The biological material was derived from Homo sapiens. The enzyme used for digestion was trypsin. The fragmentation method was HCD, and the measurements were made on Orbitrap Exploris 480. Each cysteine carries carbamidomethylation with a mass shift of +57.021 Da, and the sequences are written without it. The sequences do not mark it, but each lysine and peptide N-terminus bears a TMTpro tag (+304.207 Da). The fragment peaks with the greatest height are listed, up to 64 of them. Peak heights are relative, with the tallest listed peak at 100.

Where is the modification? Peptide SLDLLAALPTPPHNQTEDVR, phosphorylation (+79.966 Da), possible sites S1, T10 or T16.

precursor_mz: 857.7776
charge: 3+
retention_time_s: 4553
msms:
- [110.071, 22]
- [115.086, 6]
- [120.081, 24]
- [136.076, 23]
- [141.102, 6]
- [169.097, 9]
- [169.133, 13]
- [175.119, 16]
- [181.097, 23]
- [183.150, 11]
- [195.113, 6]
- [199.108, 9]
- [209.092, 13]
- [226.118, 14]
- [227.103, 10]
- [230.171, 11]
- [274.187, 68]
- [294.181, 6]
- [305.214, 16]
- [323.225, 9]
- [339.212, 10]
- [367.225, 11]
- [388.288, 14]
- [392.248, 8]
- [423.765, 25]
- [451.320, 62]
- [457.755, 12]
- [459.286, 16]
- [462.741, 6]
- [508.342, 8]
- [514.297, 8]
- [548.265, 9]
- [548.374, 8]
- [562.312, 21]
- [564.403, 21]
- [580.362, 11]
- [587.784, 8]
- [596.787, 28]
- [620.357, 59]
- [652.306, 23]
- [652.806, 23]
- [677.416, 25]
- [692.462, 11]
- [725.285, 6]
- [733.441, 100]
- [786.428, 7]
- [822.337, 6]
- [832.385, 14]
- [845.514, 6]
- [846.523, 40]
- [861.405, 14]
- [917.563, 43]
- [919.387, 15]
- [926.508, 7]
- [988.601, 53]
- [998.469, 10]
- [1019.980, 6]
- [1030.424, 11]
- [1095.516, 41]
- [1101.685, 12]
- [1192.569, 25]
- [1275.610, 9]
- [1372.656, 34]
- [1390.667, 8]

It sits on T10: SLDLLAALPT(ph)PPHNQTEDVR. Placement on T10 fits y10++ at 596.787, y9 at 1095.516 and y10 at 1192.569; placement on T16 does not. A modification at T10 accounts for b3 at 620.357, b4 at 733.441 and b7 at 988.601, whereas one at S1 does not.

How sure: 0.99
Ions assigned: H immonium (110.07) | y1 (175.12) | y3++ (195.11) | y2 (274.19) | cleaved tag (305.21) | b1 (392.25) | y9++ (548.27) | y10-H2O++ (587.78) | y10++ (596.79) | b3 (620.36) | b4 (733.44) | b5 (846.52) | y7 (861.41) | b6 (917.56) | b7 (988.60) | y8 (998.47) | y9 (1095.52) | b8 (1101.69) | y10 (1192.57) | y11-H3PO4 (1275.61) | y12-H3PO4 (1372.66)